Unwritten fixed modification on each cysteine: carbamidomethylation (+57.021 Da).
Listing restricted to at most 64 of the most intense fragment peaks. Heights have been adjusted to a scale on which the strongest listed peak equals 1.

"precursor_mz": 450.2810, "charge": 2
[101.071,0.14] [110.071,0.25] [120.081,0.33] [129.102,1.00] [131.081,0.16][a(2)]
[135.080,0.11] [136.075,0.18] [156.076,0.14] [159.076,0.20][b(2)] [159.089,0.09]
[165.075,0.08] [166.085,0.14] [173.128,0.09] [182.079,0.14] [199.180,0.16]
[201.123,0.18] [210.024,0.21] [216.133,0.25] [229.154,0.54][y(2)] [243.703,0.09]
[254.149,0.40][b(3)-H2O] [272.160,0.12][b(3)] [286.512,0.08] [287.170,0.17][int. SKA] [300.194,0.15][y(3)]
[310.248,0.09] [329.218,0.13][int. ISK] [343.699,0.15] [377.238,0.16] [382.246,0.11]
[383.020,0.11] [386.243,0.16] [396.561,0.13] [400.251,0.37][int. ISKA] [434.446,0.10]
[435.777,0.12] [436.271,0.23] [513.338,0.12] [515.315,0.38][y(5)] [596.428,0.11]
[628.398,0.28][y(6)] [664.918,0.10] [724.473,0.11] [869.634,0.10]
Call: ASLISKAPL
Confidence in the match: 98%
Precursor mass error: -1.5 ppm
Backbone bonds with an ion: 5 of 8
Protein: NAD-dependent protein deacetylase sirtuin-2 (SIRT2, Q8IXJ6)
Protein positions: 270-278
Precursor neutral mass: 898.547 Da
Order not shown by the fragments: A1-S2, S5-K6, P8-L9

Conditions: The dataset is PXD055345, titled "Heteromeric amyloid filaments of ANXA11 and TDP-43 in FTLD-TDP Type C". Sample origin: Homo sapiens. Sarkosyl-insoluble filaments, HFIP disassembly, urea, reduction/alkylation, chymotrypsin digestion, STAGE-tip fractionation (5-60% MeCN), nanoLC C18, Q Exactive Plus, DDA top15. Recorded for this sample: material: prefrontal cortex, sarkosyl-insoluble filament extract; clinical group: FTLD-TDP type C; extract: sarkosyl-insoluble, chymotrypsin digest; fraction: 5. The sample was digested using chymotrypsin. The instrument was Q Exactive Plus, and the fragmentation method was HCD.